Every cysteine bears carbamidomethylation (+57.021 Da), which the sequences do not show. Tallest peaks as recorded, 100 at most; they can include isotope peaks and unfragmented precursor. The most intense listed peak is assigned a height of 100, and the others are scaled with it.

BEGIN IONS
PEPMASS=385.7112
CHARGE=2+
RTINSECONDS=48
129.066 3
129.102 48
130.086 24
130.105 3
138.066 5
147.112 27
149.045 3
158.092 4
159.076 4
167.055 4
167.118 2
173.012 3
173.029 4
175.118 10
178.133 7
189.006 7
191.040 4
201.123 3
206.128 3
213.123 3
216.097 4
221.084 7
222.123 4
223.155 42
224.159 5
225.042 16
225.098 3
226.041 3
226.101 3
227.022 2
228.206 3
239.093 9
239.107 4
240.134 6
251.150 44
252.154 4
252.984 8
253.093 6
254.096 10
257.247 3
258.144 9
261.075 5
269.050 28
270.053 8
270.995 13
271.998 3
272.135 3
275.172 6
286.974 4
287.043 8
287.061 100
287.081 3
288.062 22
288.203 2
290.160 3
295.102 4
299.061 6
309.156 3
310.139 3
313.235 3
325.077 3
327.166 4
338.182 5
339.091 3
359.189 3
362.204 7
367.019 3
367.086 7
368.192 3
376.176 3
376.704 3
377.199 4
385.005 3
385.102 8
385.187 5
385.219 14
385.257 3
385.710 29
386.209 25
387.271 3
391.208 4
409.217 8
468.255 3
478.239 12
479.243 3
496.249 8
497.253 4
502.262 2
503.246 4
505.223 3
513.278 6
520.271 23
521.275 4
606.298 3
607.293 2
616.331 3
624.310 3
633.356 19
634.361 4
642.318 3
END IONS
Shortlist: {"HLSASQK": 0.99}
Precursor error: -0.5 ppm; Backbone bonds with an ion: 6 of 6; Organism: Homo sapiens; Order taken from the database: none
Explained peaks: 129.102 [y1-H2O+], 130.086 [y1-NH3+], 130.105 [y1-H2O+ isotope], 147.112 [y1+], 223.155 [a2+], 224.159 [a2+ isotope], 251.150 [b2+], 252.154 [b2+ isotope], 258.144 [y2-NH3+], 275.172 [y2+], 338.182 [b3+], 359.189 [int LSAS], 362.204 [y3+], 376.704 [parent-H2O++], 377.199 [parent-NH3++], 385.710 [parent++], 386.209 [parent++ isotope], 391.208 [b4-H2O+], 409.217 [b4+], 468.255 [a5+], 478.239 [b5-H2O+], 479.243 [b5-H2O+ isotope], 496.249 [b5+], 497.253 [b5+ isotope], 502.262 [y5-H2O+], 503.246 [y5-NH3+], 520.271 [y5+], 521.275 [y5+ isotope], 606.298 [b6-H2O+], 616.331 [y6-NH3+], 624.310 [b6+], 633.356 [y6+], 634.361 [y6+ isotope]

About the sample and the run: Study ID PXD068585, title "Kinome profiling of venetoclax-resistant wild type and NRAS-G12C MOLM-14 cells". The sample was taken from Homo sapiens. Experimental condition: strain: MOLM-14; material: cells; genotype: NRAS G12C; extract: multiplexed kinase inhibitor bead enrichment. Peptides were generated by digestion with trypsin. Which instrument and fragmentation? Q Exactive HF and HCD.